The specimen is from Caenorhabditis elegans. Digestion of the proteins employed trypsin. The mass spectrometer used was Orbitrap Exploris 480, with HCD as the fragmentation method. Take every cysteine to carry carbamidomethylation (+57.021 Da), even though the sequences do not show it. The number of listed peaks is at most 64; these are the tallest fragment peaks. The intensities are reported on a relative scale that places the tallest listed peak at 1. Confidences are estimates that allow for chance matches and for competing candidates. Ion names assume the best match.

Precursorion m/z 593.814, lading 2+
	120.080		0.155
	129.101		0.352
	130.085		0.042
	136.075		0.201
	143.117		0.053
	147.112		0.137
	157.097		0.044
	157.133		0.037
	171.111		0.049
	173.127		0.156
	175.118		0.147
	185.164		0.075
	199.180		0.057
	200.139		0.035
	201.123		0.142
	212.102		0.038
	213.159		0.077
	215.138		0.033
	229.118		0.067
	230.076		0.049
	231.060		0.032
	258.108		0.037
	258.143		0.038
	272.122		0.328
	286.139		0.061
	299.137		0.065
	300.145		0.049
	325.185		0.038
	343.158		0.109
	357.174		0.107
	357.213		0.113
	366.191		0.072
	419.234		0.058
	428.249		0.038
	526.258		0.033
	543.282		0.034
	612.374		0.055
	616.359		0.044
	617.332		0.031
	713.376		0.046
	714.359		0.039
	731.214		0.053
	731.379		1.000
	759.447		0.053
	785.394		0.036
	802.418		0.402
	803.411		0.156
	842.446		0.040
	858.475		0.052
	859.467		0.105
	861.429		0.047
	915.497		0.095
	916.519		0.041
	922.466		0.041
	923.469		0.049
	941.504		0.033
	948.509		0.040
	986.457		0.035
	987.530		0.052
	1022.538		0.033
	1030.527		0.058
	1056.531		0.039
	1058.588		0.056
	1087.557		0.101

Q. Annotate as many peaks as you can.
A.
120.080 Imm-F
129.101 a2
157.097 b2
175.118 y1
201.123 internal DI-CO
212.102 internal PN
229.118 internal DI
272.122 b3
286.139 internal GDI
357.174 internal GDIA
366.191 y6++
419.234 y3
713.376 y6-H2O
714.359 y6-NH3
731.379 y6
785.394 y7-NH3
802.418 y7
915.497 y8
1030.527 y9
1087.557 y10

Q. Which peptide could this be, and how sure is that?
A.
- VGDIAPNTPFR, high

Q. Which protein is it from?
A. K Homology domain-containing protein (fubl-1, Q17936), residues 408 to 418.

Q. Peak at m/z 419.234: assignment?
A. The peak at m/z 419.234 belongs to y3, i.e. the last 3 residues (PFR), charge 1+.